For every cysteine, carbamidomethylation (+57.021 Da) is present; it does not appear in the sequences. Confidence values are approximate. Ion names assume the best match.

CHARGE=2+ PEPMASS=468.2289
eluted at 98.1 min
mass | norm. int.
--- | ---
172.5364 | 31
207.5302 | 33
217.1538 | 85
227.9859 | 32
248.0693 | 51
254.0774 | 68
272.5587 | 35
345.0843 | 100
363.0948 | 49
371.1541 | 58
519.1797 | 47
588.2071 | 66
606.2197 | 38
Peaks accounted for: 217.15 y2, 248.07 int. SC, 345.08 b3-H2O, 363.09 b3, 519.18 b5, 588.21 b6-H2O, 606.22 b6
Candidate peptides:
1. DSCVGSLVV | 99%
PTMs: only the fixed ones; Elemental formula: C38H66N10O15S; Error: +0.3 ppm; Explained intensity: 63%; Bond coverage: 4 of 8; Protein: Complement C3 (C3, P01024); Protein positions: 557-565; Observed mass: 934.443 Da; Termini: one end was not made by the enzyme; Residues whose order the peaks leave open: D1-C3, V4-G5

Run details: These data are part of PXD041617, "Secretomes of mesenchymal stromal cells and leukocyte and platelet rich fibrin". Organism: Homo sapiens. Peptides were generated by digestion with trypsin. Mass spectrometer LTQ Orbitrap Elite, fragmentation HCD.